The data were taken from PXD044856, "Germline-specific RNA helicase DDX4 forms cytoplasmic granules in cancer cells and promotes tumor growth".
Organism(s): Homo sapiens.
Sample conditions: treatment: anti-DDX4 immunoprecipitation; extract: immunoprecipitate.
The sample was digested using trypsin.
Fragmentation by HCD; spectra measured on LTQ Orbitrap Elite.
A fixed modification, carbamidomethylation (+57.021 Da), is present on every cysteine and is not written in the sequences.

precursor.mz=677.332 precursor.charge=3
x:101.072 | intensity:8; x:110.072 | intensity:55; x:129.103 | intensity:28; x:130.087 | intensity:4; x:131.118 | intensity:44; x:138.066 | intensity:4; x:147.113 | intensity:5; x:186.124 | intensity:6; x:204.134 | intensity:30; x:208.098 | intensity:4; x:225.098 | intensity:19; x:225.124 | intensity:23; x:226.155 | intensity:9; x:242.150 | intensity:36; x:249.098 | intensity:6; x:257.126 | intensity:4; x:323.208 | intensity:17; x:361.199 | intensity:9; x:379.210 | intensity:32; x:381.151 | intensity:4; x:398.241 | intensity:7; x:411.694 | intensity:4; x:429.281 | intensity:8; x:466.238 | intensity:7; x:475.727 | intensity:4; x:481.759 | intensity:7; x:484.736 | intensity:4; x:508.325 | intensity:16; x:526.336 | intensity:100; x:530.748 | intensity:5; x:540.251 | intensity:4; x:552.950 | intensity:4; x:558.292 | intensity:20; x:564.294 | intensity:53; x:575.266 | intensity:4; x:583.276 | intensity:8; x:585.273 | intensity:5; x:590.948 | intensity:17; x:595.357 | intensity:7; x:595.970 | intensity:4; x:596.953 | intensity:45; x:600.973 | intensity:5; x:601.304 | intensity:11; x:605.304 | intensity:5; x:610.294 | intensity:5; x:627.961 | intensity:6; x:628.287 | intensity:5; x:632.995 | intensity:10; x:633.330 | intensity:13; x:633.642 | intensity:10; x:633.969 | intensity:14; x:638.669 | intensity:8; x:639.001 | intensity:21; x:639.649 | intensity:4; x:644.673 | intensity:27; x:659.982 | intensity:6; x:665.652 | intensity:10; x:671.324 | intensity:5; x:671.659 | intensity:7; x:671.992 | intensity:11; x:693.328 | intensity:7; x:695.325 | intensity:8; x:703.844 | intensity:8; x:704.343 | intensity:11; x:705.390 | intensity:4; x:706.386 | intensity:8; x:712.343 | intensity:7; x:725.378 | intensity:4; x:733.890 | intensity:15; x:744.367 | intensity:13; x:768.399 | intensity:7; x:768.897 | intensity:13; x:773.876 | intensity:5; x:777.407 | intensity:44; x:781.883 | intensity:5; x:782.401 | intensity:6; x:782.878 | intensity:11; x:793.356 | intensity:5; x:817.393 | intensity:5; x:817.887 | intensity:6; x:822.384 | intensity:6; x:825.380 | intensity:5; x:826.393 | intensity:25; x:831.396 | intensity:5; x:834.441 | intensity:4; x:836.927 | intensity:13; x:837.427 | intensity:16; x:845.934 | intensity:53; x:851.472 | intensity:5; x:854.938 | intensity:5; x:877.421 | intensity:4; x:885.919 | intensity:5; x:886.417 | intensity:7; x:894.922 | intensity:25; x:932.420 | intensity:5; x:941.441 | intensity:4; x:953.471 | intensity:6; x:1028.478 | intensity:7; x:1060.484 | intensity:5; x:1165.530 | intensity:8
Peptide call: LQHSGSTNKQQQS(ph)PPKGK
Confidence: 99%
Elemental formula: C81H137N28O31P; Monoisotopic mass: 2028.9742 Da; Explained intensity: 61%; Backbone bonds with an ion: 12 of 17; Order taken from the database: L1-Q2, G5-S6, T7-N8, P15-K16
Fragment matches: 147.113 [y1], 204.134 [y2], 429.281 [y4], 526.336 [y5], 693.328 [y6], 782.878 [y14^2+], 826.393 [y15^2+], 894.922 [y16^2+], 596.953 [y16^3+], 242.150 [b2], 379.210 [b3], 466.238 [b4], 610.294 [b6], 825.380 [b8], 953.471 [b9], 605.304 [b11^2+], 129.103 [y1-H2O], 130.087 [y1-NH3], 186.124 [y2-H2O], 595.357 [y6-H3PO4], 851.472 [y8-H3PO4], 932.420 [y8-NH3], 1060.484 [y9-NH3], 530.748 [y9-NH3^2+], 733.890 [y14-H3PO4^2+], 773.876 [y14-H2O^2+], 777.407 [y15-H3PO4^2+], 817.393 [y15-H2O^2+], 817.887 [y15-NH3^2+], 845.934 [y16-H3PO4^2+], 885.919 [y16-H2O^2+], 886.417 [y16-NH3^2+], 225.124 [b2-NH3], 361.199 [b3-H2O], 703.844 [b13-H3PO4^2+], 644.673 [precursor-H3PO4^3+], 671.324 [precursor-H2O^3+], 671.659 [precursor-NH3^3+], 225.098 [int. HS], 226.155 [int. PK], 257.126 [int. QQ], 323.208 [int. PPK], 101.072 [immonium Q], 110.072 [immonium H], 671.992 [precursor-NH3^3+ M+1], 704.343 [b13-H3PO4^2+ M+1]